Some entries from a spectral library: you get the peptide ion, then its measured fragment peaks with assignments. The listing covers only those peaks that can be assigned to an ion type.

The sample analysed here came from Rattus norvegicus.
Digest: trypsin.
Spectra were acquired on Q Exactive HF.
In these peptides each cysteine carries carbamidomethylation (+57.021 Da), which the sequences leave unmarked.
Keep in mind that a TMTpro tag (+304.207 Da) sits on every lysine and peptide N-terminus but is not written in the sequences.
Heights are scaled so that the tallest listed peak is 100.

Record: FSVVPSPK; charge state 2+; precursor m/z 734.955
BEGIN PEAKS
pk 1468.901 56 parent
pk 1017.626 6 y7
pk 930.594 2 y6
pk 921.536 9 b6
pk 903.526 2 b6-18
pk 831.525 17 y5
pk 737.451 71 b4
pk 732.457 100 y4
pk 714.447 5 y4-18
pk 709.457 9 a4
pk 638.383 53 b3
pk 635.404 10 y3
pk 620.372 11 b3-18
pk 610.388 14 a3
pk 548.372 65 y2
pk 539.314 26 b2
pk 521.304 3 b2-18
pk 511.319 2 a2
pk 452.282 18 b1
pk 451.319 8 y1
pk 424.287 8 a1
pk 305.214 10 intact tag
END PEAKS
ID confidence: 99%

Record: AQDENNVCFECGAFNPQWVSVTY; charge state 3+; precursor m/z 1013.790
BEGIN PEAKS
pk 1511.677 13 b10
pk 1494.651 6 b10-17
pk 1382.629 9 b9
pk 1235.565 27 b8
pk 1218.538 9 b8-17
pk 1075.534 100 b7
pk 1058.509 12 b7-17
pk 1047.538 11 a7
pk 976.465 84 b6
pk 959.439 14 b6-17
pk 948.471 7 a6
pk 862.422 27 b5
pk 748.380 26 b4
pk 619.337 26 b3
pk 511.266 10 internal-PQWV
pk 504.310 16 b2
pk 437.149 12 internal-CFE
pk 412.198 19 internal-PQW
pk 376.251 12 b1
pk 348.257 6 a1
pk 340.161 7 internal-NPQ
pk 308.106 7 internal-CF
pk 289.096 8 internal-CGA
pk 283.129 37 y2
pk 280.111 8 internal-CF-28
pk 226.119 29 internal-PQ
pk 187.108 6 internal-VS
pk 182.081 15 y1
pk 159.113 7 internal-VS-28
pk 159.092 16 imm. W
pk 136.076 6 imm. Y
pk 120.081 20 imm. F
END PEAKS
ID confidence: 99%

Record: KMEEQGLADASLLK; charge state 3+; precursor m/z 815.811
BEGIN PEAKS
pk 1424.803 51 b7
pk 1311.721 74 b6
pk 1254.700 34 b5
pk 835.557 35 y5
pk 764.520 31 y4
pk 564.403 55 y2
pk 451.320 100 y1
pk 305.214 42 intact tag
END PEAKS
ID confidence: 99%